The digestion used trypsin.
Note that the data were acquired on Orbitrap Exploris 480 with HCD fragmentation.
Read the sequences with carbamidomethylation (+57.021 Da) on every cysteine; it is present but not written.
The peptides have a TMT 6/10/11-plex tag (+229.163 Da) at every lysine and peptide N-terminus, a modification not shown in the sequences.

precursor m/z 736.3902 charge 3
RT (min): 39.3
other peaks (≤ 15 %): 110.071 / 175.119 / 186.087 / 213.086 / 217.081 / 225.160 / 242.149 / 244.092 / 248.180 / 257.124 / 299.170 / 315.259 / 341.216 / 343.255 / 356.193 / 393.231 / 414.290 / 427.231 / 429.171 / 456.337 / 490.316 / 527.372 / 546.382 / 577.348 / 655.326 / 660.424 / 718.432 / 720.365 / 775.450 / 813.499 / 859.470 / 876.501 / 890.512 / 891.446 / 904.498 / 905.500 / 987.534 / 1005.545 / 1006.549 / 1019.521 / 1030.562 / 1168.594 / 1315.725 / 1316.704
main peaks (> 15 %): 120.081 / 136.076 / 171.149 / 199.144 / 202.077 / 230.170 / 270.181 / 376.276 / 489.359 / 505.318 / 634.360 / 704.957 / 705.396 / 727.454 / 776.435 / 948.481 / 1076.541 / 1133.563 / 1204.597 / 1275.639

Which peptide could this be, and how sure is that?
ILFN[+0.9840]GETYYSENGLK
Reliability: 98%

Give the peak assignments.
376.276 (y1) | 489.359 (y2) | 546.382 (y3) | 660.424 (y4) | 876.501 (y6) | 343.255 (b1) | 456.337 (b2) | 718.432 (b4) | 775.450 (b5) | 904.498 (b6) | 1005.545 (b7) | 859.470 (y6-NH3) | 987.534 (b7-H2O) | 315.259 (a1) | 120.081 (Imm-F) | 136.076 (Imm-Y) | 230.170 (intact tag) | 905.500 (b6 iso1) | 1006.549 (b7 iso1)

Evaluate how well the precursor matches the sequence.
Calculated m/z: 736.3927; error: -3.4 ppm.

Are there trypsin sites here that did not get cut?
No, none.